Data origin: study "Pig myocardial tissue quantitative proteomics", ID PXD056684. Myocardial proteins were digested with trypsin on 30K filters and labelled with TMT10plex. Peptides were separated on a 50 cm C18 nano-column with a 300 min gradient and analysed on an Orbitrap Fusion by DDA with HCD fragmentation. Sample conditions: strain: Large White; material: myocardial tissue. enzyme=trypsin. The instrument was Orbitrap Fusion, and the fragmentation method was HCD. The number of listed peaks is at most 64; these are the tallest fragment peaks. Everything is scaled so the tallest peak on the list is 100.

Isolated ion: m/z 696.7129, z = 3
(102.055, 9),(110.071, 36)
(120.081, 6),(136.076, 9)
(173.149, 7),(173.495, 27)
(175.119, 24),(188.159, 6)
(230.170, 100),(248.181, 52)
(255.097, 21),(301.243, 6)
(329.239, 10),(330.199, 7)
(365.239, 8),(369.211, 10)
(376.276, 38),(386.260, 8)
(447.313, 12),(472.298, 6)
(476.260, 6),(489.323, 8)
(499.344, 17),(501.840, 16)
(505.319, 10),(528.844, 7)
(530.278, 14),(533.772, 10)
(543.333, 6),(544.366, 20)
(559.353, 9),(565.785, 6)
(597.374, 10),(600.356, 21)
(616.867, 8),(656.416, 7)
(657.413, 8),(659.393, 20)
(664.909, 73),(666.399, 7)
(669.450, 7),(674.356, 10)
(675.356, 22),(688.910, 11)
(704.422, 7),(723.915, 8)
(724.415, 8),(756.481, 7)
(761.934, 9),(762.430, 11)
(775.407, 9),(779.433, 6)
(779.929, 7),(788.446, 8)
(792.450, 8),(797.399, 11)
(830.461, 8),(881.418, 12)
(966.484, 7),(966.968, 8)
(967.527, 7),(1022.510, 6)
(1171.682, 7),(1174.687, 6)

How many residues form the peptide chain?
14 residues in total.

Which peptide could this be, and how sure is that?
  (+42.01)-TELQQDVDDTK(+229.16)PAK(+229.16) - firm, 99%

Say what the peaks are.
102.06 [imm(E)] | 230.17 [intact tag] | 255.10 [b2-H2O] | 376.28 [y1] | 447.31 [y2] | 501.84 [y5^2+] | 544.37 [y3] | 559.35 [y6^2+] | 616.87 [y7^2+] | 666.40 [y8^2+] | 723.92 [y9^2+] | 724.42 [y9^2+ isotope] | 779.43 [y10-NH3^2+] | 779.93 [y10-NH3^2+ isotope]

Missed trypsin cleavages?
None.

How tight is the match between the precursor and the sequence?
The m/z should be 696.7123 in theory, so the error is +0.8 ppm.

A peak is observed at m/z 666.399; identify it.
The signal at m/z 666.399 is annotated y8^2+: the last 8 residues (VDDTKPAK), charge 2+.

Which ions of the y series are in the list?
y1, y2, y3, y5, y6, y7, y8 and y9.